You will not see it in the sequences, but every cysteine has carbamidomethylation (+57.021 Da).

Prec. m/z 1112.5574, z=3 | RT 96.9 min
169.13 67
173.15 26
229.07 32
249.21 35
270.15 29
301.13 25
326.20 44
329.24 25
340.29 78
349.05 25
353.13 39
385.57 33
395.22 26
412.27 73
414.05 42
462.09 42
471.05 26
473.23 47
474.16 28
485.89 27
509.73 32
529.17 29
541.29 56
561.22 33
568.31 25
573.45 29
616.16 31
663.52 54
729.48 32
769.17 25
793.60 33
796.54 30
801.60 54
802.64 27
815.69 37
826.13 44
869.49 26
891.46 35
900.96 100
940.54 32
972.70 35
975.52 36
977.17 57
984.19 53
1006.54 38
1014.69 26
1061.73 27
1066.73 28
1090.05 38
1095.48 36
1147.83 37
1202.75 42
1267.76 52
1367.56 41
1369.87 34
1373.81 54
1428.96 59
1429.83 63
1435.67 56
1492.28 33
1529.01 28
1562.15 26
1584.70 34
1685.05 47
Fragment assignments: 169.13 -> b2, 977.17 -> y17++, 1435.67 -> y26++, 1373.81 -> b26++, 801.60 -> y8, 462.09 -> y4, 353.13 -> b4, 1584.70 -> y29++, 1492.28 -> y27++, 573.45 -> y5-NH3, 802.64 -> y8 M+1, 349.05 -> y3
Candidates:
1. APLANN[Deamidated]GSVLEQSTPNKWPEWDVPGGQLTTK - 35%
2. APLANNGSVLEQSTPNKWPEWDVPGGQ[Deamidated]LTTK - 10%
3. APLANNGSVLEQSTPN[Deamidated]KWPEWDVPGGQLTTK - 10%
4. APLANNGSVLEQ[Deamidated]STPNKWPEWDVPGGQLTTK - 5%
Positional isomers that this scan does not fully resolve.
Observed mass: 3334.650 Da

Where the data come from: The protease used was trypsin. The fragmentation method was HCD. Expect fragment mass errors of up to 0.5 m/z.